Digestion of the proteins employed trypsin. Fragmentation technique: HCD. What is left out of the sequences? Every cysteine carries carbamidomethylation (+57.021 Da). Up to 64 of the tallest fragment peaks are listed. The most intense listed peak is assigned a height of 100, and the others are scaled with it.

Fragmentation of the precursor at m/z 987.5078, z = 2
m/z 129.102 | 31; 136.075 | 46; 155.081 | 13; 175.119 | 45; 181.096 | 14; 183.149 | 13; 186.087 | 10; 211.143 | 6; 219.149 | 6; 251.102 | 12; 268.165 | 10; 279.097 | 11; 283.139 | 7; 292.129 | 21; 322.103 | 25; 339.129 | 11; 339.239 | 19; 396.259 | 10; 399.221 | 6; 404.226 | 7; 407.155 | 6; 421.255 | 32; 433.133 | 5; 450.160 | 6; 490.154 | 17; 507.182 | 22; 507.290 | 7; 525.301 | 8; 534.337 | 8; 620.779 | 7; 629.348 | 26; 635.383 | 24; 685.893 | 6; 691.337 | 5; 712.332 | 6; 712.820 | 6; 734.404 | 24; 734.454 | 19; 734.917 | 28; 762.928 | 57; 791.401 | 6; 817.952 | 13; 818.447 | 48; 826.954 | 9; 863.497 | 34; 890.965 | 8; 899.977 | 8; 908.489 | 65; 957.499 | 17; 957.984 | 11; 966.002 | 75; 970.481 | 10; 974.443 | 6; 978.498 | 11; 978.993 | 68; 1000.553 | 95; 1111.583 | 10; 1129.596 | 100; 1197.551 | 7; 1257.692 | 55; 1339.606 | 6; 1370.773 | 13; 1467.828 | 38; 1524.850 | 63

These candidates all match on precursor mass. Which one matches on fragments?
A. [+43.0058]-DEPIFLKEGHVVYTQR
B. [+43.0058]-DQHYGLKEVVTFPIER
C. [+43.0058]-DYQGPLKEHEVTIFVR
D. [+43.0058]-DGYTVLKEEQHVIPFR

It is C, [+43.0058]-DYQGPLKEHEVTIFVR.

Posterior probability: 99%
Fragment assignments:
  136.075 imm. Y
  155.081 int(GP)
  175.119 y1
  183.149 int(PL-CO)
  186.087 int(QG)
  211.143 int(PL)
  268.165 int(GPL)
  283.139 int(QGP)
  292.129 int(YQ)
  322.103 b2
  339.239 int(PLK)
  396.259 int(GPLK)
  404.226 y3-NH3
  421.255 y3
  433.133 b3-NH3
  450.160 b3
  490.154 b4-NH3
  507.182 b4
  534.337 y4
  620.779 b10++
  629.348 y10++
  635.383 y5
  685.893 y11++
  712.332 b12-NH3++
  734.454 y6
  762.928 y13++
  817.952 y14-H2O++
  818.447 y14-NH3++
  826.954 y14++
  863.497 y7
  899.977 y15-NH3++
  908.489 y15++
  978.498 prec-H2O++
  978.993 prec-NH3++
  1000.553 y8
  1111.583 y9-H2O
  1129.596 y9
  1257.692 y10
  1370.773 y11
  1467.828 y12
  1524.850 y13